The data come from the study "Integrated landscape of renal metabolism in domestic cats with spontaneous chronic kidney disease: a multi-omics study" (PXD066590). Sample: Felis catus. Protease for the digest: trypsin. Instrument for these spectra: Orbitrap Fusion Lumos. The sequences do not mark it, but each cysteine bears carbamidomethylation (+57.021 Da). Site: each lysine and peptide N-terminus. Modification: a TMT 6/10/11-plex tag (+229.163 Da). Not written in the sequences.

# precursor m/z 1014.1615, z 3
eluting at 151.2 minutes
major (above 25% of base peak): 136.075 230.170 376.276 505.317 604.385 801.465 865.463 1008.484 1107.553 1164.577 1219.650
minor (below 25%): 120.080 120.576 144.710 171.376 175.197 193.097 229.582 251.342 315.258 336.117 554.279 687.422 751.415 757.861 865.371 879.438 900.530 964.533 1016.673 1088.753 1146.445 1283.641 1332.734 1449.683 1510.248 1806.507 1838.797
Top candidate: IM[Oxidation]QSSSEVGYDAMLGDFVNM[Oxidation]VEK, 0.99
Calculated monoisotopic mass: 3039.4645 Da
Matched intensity: 76%
Backbone bonds with an ion: 11 of 22
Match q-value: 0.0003
Protein: 60 kDa heat shock protein, mitochondrial (A0ABI7YC12)
Residues: 484-506
Taxon: Felis catus
Observed mass: 3039.463 Da
Order not shown by the fragments: I1-S6, Y10-L14, G15-F17
Peak annotations:
120.080,immonium F
136.075,immonium Y
230.170,tag ion
315.258,a1
336.117,int. GYD
376.276,y1
505.317,y2
604.385,y3
687.422,y4-CH4SO
751.415,y4
801.465,y5-CH4SO
865.463,y5
879.438,b6
900.530,y6-CH4SO
964.533,y6
1008.484,b7
1107.553,b8
1164.577,b9
1219.650,y9-CH4SO
1283.641,y9
1332.734,y10-CH4SO